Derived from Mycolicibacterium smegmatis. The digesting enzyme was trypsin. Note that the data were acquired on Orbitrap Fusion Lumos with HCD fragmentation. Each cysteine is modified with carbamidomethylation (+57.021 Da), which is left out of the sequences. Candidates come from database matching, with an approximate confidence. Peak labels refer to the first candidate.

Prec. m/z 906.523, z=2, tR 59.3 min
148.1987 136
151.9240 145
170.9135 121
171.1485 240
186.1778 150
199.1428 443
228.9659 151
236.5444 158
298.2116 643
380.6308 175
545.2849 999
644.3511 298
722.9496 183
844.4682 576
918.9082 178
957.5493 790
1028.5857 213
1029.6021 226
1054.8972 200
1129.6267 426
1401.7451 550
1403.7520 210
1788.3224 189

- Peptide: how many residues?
  Peptide length = 19 residues.

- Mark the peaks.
  y5 = 545.2849, y6 +V = 644.3511, y8 +SL = 844.4682, y9 +I = 957.5493, y10 +A = 1028.5857, y11 +T = 1129.6267, y15 = 1401.7451, b2 +VV = 199.1428, b3 +V = 298.2116, a2 = 171.1485

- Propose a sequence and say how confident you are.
  VVVIGSGATAISLVPAMAR
Conf.: secure

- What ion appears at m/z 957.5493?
  m/z 957.5493 = y9; the last 9 residues (ISLVPAMAR), charge 1+.

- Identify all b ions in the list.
  b2 and b3.

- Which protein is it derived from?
  Flavin-binding monooxygenase (MSMEI_1992, I7FI54), residues 185 to 203.

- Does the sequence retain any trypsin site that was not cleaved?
  No, none.